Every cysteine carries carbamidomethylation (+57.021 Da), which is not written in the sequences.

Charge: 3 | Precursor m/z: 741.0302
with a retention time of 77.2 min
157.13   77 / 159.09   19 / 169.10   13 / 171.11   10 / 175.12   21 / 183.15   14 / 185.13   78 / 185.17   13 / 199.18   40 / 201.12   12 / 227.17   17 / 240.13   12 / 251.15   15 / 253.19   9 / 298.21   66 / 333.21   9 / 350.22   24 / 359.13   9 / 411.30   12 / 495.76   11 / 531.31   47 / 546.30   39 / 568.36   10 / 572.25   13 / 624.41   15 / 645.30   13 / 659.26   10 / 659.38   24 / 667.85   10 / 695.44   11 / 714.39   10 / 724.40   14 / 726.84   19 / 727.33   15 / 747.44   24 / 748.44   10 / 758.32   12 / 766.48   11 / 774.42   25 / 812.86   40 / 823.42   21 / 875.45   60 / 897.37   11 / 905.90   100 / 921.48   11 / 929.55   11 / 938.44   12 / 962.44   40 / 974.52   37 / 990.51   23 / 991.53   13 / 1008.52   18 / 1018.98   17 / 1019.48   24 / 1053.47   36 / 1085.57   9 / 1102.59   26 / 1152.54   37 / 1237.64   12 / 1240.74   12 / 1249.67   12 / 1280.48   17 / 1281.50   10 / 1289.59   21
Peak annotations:
y3: 333.21
y5: 531.31
y7: 823.42
y8: 938.44
y9: 1053.47
y10: 1152.54
y11: 1289.59
y11²⁺: 645.30
y12²⁺: 726.84
y14²⁺: 812.86
y15²⁺: 905.90
y16²⁺: 962.44
y17²⁺: 1018.98
b2: 185.13
b3: 298.21
b4: 411.30
a2: 157.13
int(II-CO): 199.18
int(II): 227.17
int(WGD): 359.13
immonium W: 159.09
y17²⁺ M+1: 1019.48
Putative peptide: AIIIWGDYHVDDYEPTSVK - very high, 99%
Mods: none | Calculated mass: 2220.0739 Da | Precursor mass error: -2.3 ppm | Bonds covered: 12 of 18 | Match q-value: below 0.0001 | Protein: Uncharacterized protein (100115174, A0A7M7LL76) | Protein's organism: Nasonia vitripennis | Residues the ladder does not order: A1-I2, G6-D7, Y13-E14, P15-T16, S17-K19
Probable co-eluting peptide: IHVPLTMESIQVTDLGTNVR/3 at m/z 741.73, with y1 175.12, b2 251.15, b3 350.22, y5 546.30, y6 659.38, y8 875.45, b8 921.48, y9 974.52, b9 1008.52, y10 1102.59

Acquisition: The analysed material came from Nasonia vitripennis. Digestion of the proteins employed trypsin. Instrument used: Q Exactive HF.